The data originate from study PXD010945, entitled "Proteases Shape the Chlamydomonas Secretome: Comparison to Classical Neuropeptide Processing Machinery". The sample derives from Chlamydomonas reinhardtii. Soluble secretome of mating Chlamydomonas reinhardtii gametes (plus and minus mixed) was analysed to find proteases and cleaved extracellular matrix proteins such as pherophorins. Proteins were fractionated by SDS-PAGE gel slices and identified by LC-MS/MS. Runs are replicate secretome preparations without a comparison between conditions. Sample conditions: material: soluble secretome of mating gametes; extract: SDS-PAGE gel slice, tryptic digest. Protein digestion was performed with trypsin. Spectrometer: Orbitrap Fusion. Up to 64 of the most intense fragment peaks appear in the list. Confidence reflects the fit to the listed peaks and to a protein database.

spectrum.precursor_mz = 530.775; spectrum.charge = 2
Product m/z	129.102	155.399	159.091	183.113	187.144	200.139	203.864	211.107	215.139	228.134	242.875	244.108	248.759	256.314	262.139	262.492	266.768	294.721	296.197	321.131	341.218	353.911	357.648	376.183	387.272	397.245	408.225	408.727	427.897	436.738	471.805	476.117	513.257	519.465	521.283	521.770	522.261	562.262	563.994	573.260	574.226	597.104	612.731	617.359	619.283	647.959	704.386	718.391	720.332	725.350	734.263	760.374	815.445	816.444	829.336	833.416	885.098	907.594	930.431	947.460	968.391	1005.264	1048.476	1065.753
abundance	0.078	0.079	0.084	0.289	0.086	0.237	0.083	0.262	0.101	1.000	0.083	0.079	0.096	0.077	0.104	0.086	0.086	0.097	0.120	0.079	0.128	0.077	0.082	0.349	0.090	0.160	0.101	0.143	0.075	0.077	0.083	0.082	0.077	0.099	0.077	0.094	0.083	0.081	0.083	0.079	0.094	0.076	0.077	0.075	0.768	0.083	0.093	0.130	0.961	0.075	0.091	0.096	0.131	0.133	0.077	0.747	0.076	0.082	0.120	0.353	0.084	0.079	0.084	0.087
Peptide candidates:
- LNLTGWNDK 99%
Modified residues: none; Theoretical neutral mass: 1059.5349 Da; Matched intensity: 57%; Bond coverage: 7 of 8; Observed mass: 1059.535 Da; Stretches of unproven order: D8-K9
Identified fragments: 129.102 y1-18; 159.091 imm. W; 187.144 int LT-28; 200.139 a2; 211.107 b2-17; 215.139 int LT; 228.134 b2; 244.108 int GW; 262.139 y2; 341.218 b3; 376.183 y3; 521.770 parent-18^2+; 522.261 parent-17^2+; 562.262 y4; 619.283 y5; 720.332 y6; 833.416 y7; 930.431 y8-17; 947.460 y8